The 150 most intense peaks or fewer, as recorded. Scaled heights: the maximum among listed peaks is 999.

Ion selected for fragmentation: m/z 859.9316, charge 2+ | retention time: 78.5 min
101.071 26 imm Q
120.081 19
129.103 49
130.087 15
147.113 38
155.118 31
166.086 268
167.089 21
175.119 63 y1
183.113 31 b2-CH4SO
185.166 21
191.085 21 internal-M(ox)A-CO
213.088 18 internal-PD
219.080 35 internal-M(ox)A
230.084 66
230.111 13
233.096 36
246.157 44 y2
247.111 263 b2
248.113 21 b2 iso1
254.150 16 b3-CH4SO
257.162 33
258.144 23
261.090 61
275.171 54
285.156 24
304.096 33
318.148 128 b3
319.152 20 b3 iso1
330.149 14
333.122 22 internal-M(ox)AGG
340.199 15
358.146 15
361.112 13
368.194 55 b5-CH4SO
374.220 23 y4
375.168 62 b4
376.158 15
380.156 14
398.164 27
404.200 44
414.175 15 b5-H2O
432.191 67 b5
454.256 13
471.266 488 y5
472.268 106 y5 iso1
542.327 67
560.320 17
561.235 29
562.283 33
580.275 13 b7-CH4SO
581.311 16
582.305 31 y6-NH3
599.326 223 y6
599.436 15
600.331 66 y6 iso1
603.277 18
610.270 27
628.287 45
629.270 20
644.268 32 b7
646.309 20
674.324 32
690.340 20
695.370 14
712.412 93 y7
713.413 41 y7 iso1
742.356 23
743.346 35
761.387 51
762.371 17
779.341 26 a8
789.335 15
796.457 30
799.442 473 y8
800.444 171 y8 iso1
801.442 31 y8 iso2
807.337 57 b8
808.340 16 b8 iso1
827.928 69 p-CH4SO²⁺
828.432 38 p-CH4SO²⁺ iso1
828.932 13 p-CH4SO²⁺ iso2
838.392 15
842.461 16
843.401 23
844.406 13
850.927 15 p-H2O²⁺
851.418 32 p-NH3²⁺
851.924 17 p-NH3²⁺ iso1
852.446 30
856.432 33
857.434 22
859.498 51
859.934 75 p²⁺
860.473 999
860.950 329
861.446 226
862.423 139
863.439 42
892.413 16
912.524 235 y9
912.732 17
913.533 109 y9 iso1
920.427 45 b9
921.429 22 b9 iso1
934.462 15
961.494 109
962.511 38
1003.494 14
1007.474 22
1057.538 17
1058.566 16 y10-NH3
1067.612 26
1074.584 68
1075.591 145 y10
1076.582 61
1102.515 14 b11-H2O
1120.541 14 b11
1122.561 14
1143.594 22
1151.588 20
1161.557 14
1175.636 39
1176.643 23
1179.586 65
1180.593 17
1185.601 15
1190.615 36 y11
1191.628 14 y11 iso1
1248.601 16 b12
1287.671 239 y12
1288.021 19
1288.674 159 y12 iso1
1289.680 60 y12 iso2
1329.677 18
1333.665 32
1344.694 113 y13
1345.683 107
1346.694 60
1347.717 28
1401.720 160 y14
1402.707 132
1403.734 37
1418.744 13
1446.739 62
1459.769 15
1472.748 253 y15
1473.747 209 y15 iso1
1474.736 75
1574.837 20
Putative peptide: VM(ox)AGGPDYISIQPGAAR
Assignment confidence: 99%
Modifications: oxidation on M2
Elemental formula: C74H119N21O24S
Calculated monoisotopic mass: 1717.8458 Da
Precursor mass error: +1.7 ppm
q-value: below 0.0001
Precursor neutral mass: 1717.849 Da
Stretches of unproven order: V1-M2, G14-A15
Apparently also in the isolation window: EMLGNTLVTAQTGEAGK [z=2] - 147.113 y1, 261.090 b2, 275.171 y3, 562.283 y6, 690.340 y7, 862.423 y9, 961.494 y10, 1074.584 y11, 1346.694 y14, 1459.769 y15

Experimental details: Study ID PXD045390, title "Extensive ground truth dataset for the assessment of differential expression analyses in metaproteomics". Proteins were digested with trypsin. Fragment spectra were generated by HCD and measured on Orbitrap Exploris 480.